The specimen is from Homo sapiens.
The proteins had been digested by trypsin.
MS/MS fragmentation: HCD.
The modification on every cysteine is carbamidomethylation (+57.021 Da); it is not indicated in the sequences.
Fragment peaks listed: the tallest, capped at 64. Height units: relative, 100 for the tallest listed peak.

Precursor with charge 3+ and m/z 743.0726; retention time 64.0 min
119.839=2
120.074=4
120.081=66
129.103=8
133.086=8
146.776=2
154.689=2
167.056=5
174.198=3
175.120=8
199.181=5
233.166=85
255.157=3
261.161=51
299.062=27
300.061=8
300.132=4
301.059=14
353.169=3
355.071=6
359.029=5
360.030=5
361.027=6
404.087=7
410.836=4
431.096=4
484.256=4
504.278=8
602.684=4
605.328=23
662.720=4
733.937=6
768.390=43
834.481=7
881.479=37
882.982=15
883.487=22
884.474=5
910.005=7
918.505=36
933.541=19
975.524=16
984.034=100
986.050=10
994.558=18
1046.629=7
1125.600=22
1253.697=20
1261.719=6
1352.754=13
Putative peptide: FLMANGQLVKMLLYTEVTR (very strong)
Elemental formula: C101H167N25O27S2; Calculated monoisotopic mass: 2226.1905 Da; Share of listed intensity explained: 75%; Observed mass: 2226.196 Da
Matched peaks:
y1	175.120
y4	504.278
y5	605.328
y6	768.390
y7	881.479
y8	994.558
y9	1125.600
y10	1253.697
y11	1352.754
y15^2+	882.982
y16^2+	918.505
y17^2+	984.034
b2	261.161
y16-NH3^2+	910.005
y17-NH3^2+	975.524
a2	233.166
int NGQ	300.132
immonium F	120.081
y15^2+ isotope	883.487